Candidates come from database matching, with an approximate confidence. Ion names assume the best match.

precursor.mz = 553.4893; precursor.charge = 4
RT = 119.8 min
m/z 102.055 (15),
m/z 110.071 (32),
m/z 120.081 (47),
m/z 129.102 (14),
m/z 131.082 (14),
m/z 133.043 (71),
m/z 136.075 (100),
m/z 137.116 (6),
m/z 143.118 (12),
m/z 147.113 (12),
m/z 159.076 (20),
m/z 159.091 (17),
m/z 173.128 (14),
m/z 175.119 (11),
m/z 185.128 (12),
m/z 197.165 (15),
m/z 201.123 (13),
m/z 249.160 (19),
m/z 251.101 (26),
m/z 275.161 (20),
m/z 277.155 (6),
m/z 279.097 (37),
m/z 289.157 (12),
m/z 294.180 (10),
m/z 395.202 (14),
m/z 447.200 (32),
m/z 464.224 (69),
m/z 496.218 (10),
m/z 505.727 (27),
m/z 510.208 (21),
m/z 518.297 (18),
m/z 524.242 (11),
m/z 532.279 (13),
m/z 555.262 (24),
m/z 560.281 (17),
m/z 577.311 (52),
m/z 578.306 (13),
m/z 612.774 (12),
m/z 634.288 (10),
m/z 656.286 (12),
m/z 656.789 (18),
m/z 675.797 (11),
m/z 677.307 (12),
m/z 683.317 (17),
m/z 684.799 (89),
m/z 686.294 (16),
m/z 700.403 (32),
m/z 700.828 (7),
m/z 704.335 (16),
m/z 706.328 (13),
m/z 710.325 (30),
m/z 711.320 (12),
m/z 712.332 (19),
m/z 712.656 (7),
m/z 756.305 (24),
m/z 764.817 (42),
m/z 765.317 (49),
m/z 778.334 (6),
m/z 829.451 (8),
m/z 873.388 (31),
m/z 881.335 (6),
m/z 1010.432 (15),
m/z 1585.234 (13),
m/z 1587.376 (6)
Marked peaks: 175.12: y1 +R; 395.20: y3 +YG; 524.24: y4 +E; 710.33: y5 +W; 873.39: y6 +Y; 505.73: y7(2+) +H; 555.26: y8(2+) +V; 612.77: y9(2+) +D; 656.29: y10(2+) +S; 684.80: y11(2+) +G; 764.82: y12(2+) +C(+57.02); 510.21: y12(3+); 683.32: b6; 675.80: y11-18(2+); 756.31: y12-17(2+); 102.06: immonium E; 110.07: immonium H; 133.04: immonium C(cam); 136.08: immonium Y; 159.09: immonium W; 656.79: y10(2+) M+1; 765.32: y12(2+) M+1
Sequence: (+42.01)-M(+15.99)HSVGIC(+57.02)GSDVHYWEYGR (0.99)
Modifications: acetylation on the N-terminus, oxidation on M1 and carbamidomethylation on C7 | Chemical formula: C96H135N27O30S2 | Monoisotopic mass: 2209.9310 Da | Matched intensity: 48% | Bond coverage: 11 of 17 | Precursor neutral mass: 2209.928 Da | Order not shown by the fragments: M1-I6, Y16-G17

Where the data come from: Sample organism: Homo sapiens. The sample: material: prostate tissue (FFPE); method: Super-SILAC spike-in, Q Exactive; extract: whole cell protein extract, FASP, SAX fractionated. The digest was prepared with trypsin. Acquired with HCD fragmentation.